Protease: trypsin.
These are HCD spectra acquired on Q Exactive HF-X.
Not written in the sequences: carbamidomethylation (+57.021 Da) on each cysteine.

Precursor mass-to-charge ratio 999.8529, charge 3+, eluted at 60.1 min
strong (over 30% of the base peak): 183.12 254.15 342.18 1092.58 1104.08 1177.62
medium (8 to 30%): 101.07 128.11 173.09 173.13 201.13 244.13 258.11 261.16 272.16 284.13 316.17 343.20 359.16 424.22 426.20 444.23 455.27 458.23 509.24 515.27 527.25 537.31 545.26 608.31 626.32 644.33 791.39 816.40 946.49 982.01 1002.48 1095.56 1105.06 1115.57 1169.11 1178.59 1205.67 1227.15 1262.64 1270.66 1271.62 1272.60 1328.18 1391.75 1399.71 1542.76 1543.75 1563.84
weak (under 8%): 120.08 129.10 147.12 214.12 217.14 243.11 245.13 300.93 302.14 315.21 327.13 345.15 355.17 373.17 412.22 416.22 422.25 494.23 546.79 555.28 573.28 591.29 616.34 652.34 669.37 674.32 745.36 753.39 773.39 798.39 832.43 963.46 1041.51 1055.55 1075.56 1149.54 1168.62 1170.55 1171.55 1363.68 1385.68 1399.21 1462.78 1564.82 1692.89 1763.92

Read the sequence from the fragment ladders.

Converting the precursor at m/z 999.8529 (3+) to neutral mass gives 2996.537 Da.

y series, read from the C-terminus, beginning at water plus a proton (19.018):
y1 147.12: +128.10 = K
y2 261.16: +114.04 = N
y3 424.22: +163.06 = Y
y4 537.31: +113.09 = L/I
y5 652.34: +115.03 = D
y6 753.39: +101.05 = T
y(n) 1092.58: +339.19 = a gap that this step does not resolve
y(n) 1205.67: +113.09 = L/I
y(n) 1391.75: +186.08 = W
y(n) 1462.78: +71.03 = A
y(n) 1563.84: +101.06 = T
y(n) 1692.89: +129.05 = E
y(n) 1763.92: +71.03 = A
Last y ion to MH+: 1233.62 = a gap that this step does not resolve

b ladder (N-terminus first), start = proton (1.007):
b2 201.13: +200.12 = possibly L/I + S, or T + V (order not shown)
b3 272.16: +71.03 = A
b4 343.20: +71.04 = A
b5 458.23: +115.03 = D
b6 545.26: +87.03 = S
b7 644.33: +99.07 = V
b8 791.39: +147.06 = F

Between the cleavages of b 791.39 and y 1763.92, by the precursor mass: 443.24 = a gap that this step does not resolve

Putting the steps together: [gap 200.12]AADSVF[gap 443.24]AETAWL[gap 339.19]TDLYNK. This is not a full sequence. Read L as L or I.

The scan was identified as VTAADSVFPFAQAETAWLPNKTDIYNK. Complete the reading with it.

200.12 Da is VT, whose residues add up to 200.116.
443.24 Da is PFAQ, whose residues add up to 443.217.
339.19 Da is PNK, whose residues add up to 339.191.
Calculated mass 2996.492 Da; observed 2996.537 Da.

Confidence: very strong, 99%
Annotation: 1104.08 y19(2+) | 1177.62 y20(2+) | 1092.58 y9 | 254.15 b3-H2O | 183.12 b2-H2O | 527.25 b6-H2O | 201.13 b2 | 359.16 int. TAAD | 173.13 a2 | 1205.67 y10 | 424.22 y3 | 1391.75 y11 | 644.33 b7 | 444.23 int. PFAQ | 545.26 b6 | 626.32 b7-H2O | 537.31 y4 | 458.23 b5 | 272.16 b3 | 261.16 y2 | 1270.66 y22(2+) | 1328.18 y23(2+) | 343.20 b4 | 1563.84 y13 | 982.01 y17(2+) | 173.09 int. TA | 1227.15 y21(2+) | 946.49 y16(2+) | 101.07 immonium Q | 244.13 y2-NH3 | 316.17 int. PFA | 791.39 b8 | 258.11 int. AAD | 1095.56 y19-NH3(2+) | 515.27 int. PFAQA | 1399.71 y25(2+)+i | 284.13 int. DSV-H2O | 1169.11 y20-NH3(2+) | 245.13 int. FP | 1462.78 y12 | 315.21 a4 | 753.39 y6 | 1075.56 y9-NH3 | 773.39 b8-H2O | 1363.68 y24(2+) | 1763.92 y15 | 217.14 int. FP-CO | 120.08 immonium F | 1168.62 y20-H2O(2+) | 669.37 int. PNKTDI | 1692.89 y14 | 652.34 y5 | 546.79 y9(2+) | 1055.55 y18(2+) | 345.15 int. AADS | 129.10 y1-H2O | 302.14 int. DSV | 373.17 int. ADSV | 616.34 a7 | 147.12 y1 | 1399.21 y25(2+)
Further peaks fit a co-eluting peptide: VNQIGTLTETFDAIEM[+15.9949]AK [z=2] - 214.12 b2 | 342.18 b3 | 455.27 b4 | 494.23 y4 | 1041.51 y9 | 1170.55 y10 | 1542.76 y14